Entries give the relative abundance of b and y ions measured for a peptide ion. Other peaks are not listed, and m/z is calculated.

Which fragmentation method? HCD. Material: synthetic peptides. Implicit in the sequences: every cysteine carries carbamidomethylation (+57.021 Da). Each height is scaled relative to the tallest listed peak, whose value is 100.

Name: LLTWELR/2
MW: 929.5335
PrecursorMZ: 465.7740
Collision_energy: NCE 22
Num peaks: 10
175.1190 1 y1
227.1754 36 b2
288.2030 4 y2
328.2231 6 b3
352.6899 19 y5++
409.2320 3 y6++
417.2456 6 y3
603.3250 17 y4
704.3726 100 y5
817.4567 9 y6

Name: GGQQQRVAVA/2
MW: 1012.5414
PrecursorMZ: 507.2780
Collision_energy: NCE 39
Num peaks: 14
115.0502 28 b2
189.1234 43 y2
243.1088 23 b3
328.1672 23 b6++
371.1674 5 b4
377.7014 10 b7++
413.2199 20 b8++
515.3300 25 y5
643.3886 35 y6
655.3270 58 b6
754.3954 33 b7
771.4471 61 y7
825.4326 100 b8
924.5010 7 b9

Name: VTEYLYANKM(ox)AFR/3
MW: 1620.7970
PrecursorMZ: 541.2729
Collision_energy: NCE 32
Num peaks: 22
175.1190 23 y1
201.1234 71 b2
322.1874 11 y2
330.1660 7 b3
334.6811 5 y5++
391.7025 12 y6++
393.2245 25 y3
427.2211 29 y7++
493.2293 3 b4
508.7527 97 y8++
540.2599 27 y4
565.2948 78 y9++
606.3134 5 b5
646.8264 100 y10++
668.3549 20 y5
711.3477 83 y11++
761.8716 90 y12++
782.3978 41 y6
853.4349 70 y7
1016.4982 68 y8
1129.5823 19 y9
1292.6456 6 y10

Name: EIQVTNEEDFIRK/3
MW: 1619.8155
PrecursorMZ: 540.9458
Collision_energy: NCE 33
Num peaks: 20
147.1128 7 y1
243.1339 6 b2
282.1868 4 y4++
303.2139 13 y2
339.7003 3 y5++
371.1925 3 b3
404.2216 3 y6++
416.2980 8 y3
468.7429 8 y7++
525.7643 32 y8++
563.3664 22 y4
576.2882 100 y9++
625.8224 49 y10++
678.3933 25 y5
689.8517 8 y11++
807.4359 23 y6
936.4785 20 y7
1050.5215 15 y8
1151.5691 19 y9
1250.6376 2 y10

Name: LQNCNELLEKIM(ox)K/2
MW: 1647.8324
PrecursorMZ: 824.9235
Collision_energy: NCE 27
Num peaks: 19
147.1128 6 y1
242.1499 57 b2
294.1482 42 y2
407.2323 25 y3
516.2235 6 b4
535.3272 35 y4
664.3698 36 y5
704.3522 100 y11++
751.8707 8 b12++
768.3815 24 y12++
777.4539 27 y6
872.3931 7 b7
890.5380 28 y7
1019.5806 6 y8
1114.5198 20 b9
1242.6147 9 b10
1293.6542 19 y10
1355.6987 20 b11
1407.6970 49 y11

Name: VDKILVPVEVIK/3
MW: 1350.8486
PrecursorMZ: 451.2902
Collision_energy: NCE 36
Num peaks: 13
147.1128 46 y1
215.1026 12 b2
260.1969 49 y2
342.7182 50 y6++
343.1976 24 b3
359.2653 26 y3
456.2816 69 b4
488.3079 47 y4
569.3657 56 b5
587.3763 39 y5
668.4341 15 b6
684.4291 100 y6
783.4974 2 y7

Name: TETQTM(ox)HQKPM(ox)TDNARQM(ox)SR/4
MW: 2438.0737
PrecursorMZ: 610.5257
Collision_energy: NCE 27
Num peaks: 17
231.0975 46 b2
332.1452 5 b3
439.7167 10 y7++
446.8678 8 y11+++
489.5661 3 y12+++
532.2523 3 y13+++
537.2449 13 y4
551.2533 3 b9++
577.9387 8 y14+++
599.7797 8 b10++
626.9504 10 y15+++
660.6330 23 y16+++
669.7981 21 y11++
703.3192 18 y17+++
737.0018 100 y18+++
780.0159 8 y19+++
781.3347 5 b13++